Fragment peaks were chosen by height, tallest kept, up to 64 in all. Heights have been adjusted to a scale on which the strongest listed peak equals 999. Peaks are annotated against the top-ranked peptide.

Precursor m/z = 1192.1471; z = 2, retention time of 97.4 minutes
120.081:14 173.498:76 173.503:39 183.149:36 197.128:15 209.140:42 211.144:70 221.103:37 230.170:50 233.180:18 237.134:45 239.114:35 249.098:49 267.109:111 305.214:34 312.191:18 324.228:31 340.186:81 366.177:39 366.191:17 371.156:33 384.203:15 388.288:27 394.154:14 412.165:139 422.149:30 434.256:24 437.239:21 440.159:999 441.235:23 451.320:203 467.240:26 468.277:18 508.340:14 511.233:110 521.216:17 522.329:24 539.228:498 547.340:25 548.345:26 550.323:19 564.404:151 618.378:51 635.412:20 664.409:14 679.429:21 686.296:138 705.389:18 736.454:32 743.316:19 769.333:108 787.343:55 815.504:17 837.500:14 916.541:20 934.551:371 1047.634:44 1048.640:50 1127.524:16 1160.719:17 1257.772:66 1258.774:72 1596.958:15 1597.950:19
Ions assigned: 451.320 [y1], 564.404 [y2], 679.429 [y3], 736.454 [y4], 837.500 [y5], 934.551 [y6], 1047.634 [y7], 1160.719 [y8], 1257.772 [y9], 1596.958 [y12], 440.159 [b3], 539.228 [b4], 686.296 [b5], 787.343 [b6], 916.541 [y6-H2O], 422.149 [b3-H2O], 521.216 [b4-H2O], 769.333 [b6-H2O], 412.165 [a3], 511.233 [a4], 183.149 [int PL-CO], 209.140 [int HV-CO], 211.144 [int PL], 237.134 [int HV], 239.114 [int EH-CO], 249.098 [int EH-H2O], 267.109 [int EH], 312.191 [int TPL], 324.228 [int PLL], 340.186 [int PLE], 366.177 [int EHV], 371.156 [int PTGD], 384.203 [int HVF], 437.239 [int PLEP], 441.235 [int TPLE], 522.329 [int PLLPT], 550.323 [int PLEPL], 120.081 [immonium F], 305.214 [whole tag], 1048.640 [y7 13C], 1258.774 [y9 13C], 1597.950 [y12 13C]
Candidate: [Acetyl]-MEHVFTPLEPLLPTGDLK[TMTpro], probability 0.99
Modifications: acetylation on the N-terminus and a TMTpro tag on K18 | Elemental formula: C104[13C]7H176N22[15N]2O31S | Matched intensity: 87% | Bonds covered: 13 of 17 | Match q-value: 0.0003 | Taxon: Rattus norvegicus | Order taken from the database: M1-H3, P7-E9

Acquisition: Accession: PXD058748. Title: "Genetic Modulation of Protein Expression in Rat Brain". The sample analysed here came from Rattus norvegicus. Sample details: material: whole brain. The peptides come from proteins digested with trypsin. Fragmentation: HCD; instrument: Orbitrap Fusion.